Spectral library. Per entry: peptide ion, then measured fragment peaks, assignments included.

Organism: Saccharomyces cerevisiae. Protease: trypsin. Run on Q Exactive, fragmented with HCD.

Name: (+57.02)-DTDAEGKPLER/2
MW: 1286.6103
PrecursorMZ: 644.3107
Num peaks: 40
91.855 19
91.860 4
115.884 4
122.508 4
127.050 21
129.102 28
145.061 22 a1
147.112 8
151.113 5
158.091 6 y1-17
168.076 9
175.118 38 y1
183.076 8 AE-18 internal
186.123 7 GK internal
201.086 36 AE internal
217.081 6 TD internal
228.096 7
229.081 30
239.064 6
243.132 5 LE internal
246.107 11 a2
256.092 21 b2-18
274.102 9 b2
288.461 4
371.120 24 b3-18
389.129 40 b3
450.250 10 y8(2+)
460.164 10 b4
481.312 5
514.298 100 y4
547.689 6
558.285 29 y10(2+)
642.392 7 y5
699.413 76 y6
715.411 5
828.451 32 y7
899.489 36 y8
1014.524 51 y9
1015.514 26
1016.533 7
ID confidence: high, 85%

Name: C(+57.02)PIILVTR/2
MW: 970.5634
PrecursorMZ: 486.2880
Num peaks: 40
70.066 33 immonium P
72.081 16 immonium V
84.045 11
84.081 16
86.097 100 immonium L/I
87.044 6
102.055 6
103.039 80
103.076 9
120.081 16
129.102 13
133.043 29 a1
133.086 7
147.065 12
147.112 11
167.081 8
175.118 17 y1
179.048 21
183.149 22 PI-28 internal
197.128 8
199.180 12 II-28 internal
201.122 9 VT internal
211.143 16 PI internal
213.069 12
227.175 7 II internal
229.117 8
230.096 6 a2
240.079 8 b2-18
241.063 15
244.165 9
258.089 7 b2
371.174 32 b3
375.234 14 y3
406.272 9 y7(2+)
441.269 7
477.282 17 precursor-18(2+)
488.318 43 y4
601.401 52 y5
714.485 35 y6
811.532 7 y7
ID confidence: very high, 99%

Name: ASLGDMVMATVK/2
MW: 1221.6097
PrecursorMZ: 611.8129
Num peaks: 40
86.097 100 immonium L/I
120.081 12
129.102 12 y1-18
130.086 6 y1-17
131.081 5 a2
136.075 14
141.102 5
147.112 10 y1
159.076 5 b2
169.097 7
173.128 7 SL-28 internal
175.119 4
183.148 5
189.086 4
199.180 19
201.123 7 SL internal
211.144 5
217.081 5
223.107 4
227.175 5
239.095 4
254.148 6 b3-18
262.139 9
286.140 5 LGD internal
355.069 12
356.068 7
432.245 11
549.306 6 y5
571.318 4
595.306 10
600.770 4
648.376 5 y6
666.345 13
714.337 4
779.415 8 y7
827.423 6
894.446 5 y8
940.512 7
951.460 17 y9
1053.587 4
ID confidence: very high, 99%

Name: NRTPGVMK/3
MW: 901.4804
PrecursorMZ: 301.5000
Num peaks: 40
69.070 5
70.066 52 immonium P
72.081 44 immonium V
74.061 11 y1(2+)
84.045 6
84.081 31 immonium K-17
86.097 100
87.055 7 a1
88.040 10
104.053 10 immonium M
110.071 6
116.070 4
120.081 6
129.102 37 y1-18
130.087 19 y1-17
134.081 4
136.075 9
147.112 32 y1
159.113 5
173.127 11
175.117 13
187.143 7
197.128 5
199.180 17
200.139 5
201.123 9
244.164 4
246.157 13
249.157 4
254.122 5 b2-17
271.149 13 b2
272.172 9
278.151 16 y2
328.174 5
341.219 5
372.198 10 b3
375.198 20
402.245 5
434.240 10 y4
488.277 12
ID confidence: very high, 98%